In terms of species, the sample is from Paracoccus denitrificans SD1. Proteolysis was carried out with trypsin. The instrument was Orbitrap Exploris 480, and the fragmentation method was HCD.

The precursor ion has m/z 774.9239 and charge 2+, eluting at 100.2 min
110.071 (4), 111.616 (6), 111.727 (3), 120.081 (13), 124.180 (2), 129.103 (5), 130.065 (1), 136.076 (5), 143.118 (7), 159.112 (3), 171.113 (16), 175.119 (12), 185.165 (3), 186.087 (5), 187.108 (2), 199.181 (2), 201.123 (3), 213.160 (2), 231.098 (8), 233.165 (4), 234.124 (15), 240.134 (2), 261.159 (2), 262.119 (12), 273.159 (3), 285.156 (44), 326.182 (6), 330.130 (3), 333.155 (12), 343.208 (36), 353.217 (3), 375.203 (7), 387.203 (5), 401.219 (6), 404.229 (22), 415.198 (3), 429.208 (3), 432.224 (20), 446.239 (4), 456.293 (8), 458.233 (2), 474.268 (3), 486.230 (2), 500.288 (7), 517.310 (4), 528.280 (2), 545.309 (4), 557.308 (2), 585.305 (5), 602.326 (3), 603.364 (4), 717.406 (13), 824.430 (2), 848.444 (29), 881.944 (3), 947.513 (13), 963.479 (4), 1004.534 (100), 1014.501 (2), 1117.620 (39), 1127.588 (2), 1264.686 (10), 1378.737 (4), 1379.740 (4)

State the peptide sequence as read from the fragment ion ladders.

The neutral mass is 1547.833 Da for the 2+ precursor at m/z 774.9239.

With water plus a proton (19.018) as the starting point, the y ladder from the C-terminus reads:
y1 175.119: +156.101 = R
y3 343.208: +168.089 = maybe A + P; order not shown
y4 456.293: +113.085 = L/I
y5 603.364: +147.071 = F
y6 717.406: +114.042 = N
y7 848.444: +131.038 = M
y8 947.513: +99.069 = V
y9 1004.534: +57.021 = G
y10 1117.620: +113.086 = L/I
y11 1264.686: +147.066 = F
y12 1378.737: +114.051 = N
Remaining mass between the last y ion and MH+: 170.10 = maybe A + V, or G + L/I; order not shown

b series read N-terminus first; origin at a proton (1.007):
b2 171.113: +170.106 = maybe A + V, or G + L/I; order not shown
b3 285.156: +114.043 = N
b4 432.224: +147.068 = F
b5 545.309: +113.085 = L/I
b6 602.326: +57.017 = G

Putting the steps together: {170.106}NFLGVMNFL{168.089}R. This is not a full sequence. L = Leu or Ile.

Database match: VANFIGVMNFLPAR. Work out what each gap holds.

- VA: calculated 170.106, observed 170.106
- PA: calculated 168.090, observed 168.089
Its calculated mass is 1547.828 Da, and the precursor gives 1547.833.

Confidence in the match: near certain, 99%
Marked peaks: {"y1+": 175.119, "y3+": 343.208, "y4+": 456.293, "y5+": 603.364, "y6+": 717.406, "y7+": 848.444, "y8+": 947.513, "y9+": 1004.534, "y10+": 1117.620, "y11+": 1264.686, "y12+": 1378.737, "b2+": 171.113, "b3+": 285.156, "b4+": 432.224, "b5+": 545.309, "b6+": 602.326, "y3-NH3+": 326.182, "b4-NH3+": 415.198, "b5-NH3+": 528.280, "b6-NH3+": 585.305, "a2+": 143.118, "a4+": 404.229, "a5+": 517.310, "int. AN": 186.087, "int. FI-CO": 233.165, "int. NF-CO": 234.124, "int. FI": 261.159, "int. NF": 262.119, "int. ANF": 333.155, "int. NFI": 375.203, "int. IGVM": 401.219, "int. ANFI": 446.239, "imm F": 120.081, "y12+ 13C": 1379.740}